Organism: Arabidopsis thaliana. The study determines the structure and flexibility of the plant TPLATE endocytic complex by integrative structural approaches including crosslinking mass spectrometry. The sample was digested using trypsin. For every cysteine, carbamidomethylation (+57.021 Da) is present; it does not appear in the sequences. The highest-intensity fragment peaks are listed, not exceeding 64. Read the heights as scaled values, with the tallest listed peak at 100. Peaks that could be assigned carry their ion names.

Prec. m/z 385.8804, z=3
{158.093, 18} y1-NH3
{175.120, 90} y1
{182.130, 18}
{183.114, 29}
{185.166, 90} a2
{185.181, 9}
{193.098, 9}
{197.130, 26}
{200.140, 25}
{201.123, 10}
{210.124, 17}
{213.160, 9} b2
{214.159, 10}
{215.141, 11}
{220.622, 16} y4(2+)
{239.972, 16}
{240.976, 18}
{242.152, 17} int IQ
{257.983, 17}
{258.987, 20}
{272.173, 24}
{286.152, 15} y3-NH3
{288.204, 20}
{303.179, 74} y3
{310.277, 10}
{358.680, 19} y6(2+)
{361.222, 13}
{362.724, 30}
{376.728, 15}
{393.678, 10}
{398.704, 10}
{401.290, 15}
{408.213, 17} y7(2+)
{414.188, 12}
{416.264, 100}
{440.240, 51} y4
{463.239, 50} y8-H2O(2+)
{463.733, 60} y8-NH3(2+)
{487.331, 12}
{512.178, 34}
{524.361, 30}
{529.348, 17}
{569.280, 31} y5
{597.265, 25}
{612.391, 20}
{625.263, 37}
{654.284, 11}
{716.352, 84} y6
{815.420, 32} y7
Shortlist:
- VIQVFEHGAR (almost certain, 99%)
Molecular formula: C52H82N16O14 | Theoretical neutral mass: 1154.6196 Da | Precursor mass error: -0.2 ppm | Share of listed intensity explained: 50% | Bonds covered: 7 of 9 | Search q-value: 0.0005 | Precursor neutral mass: 1154.619 Da | Stretches of unproven order: V1-I2, G8-A9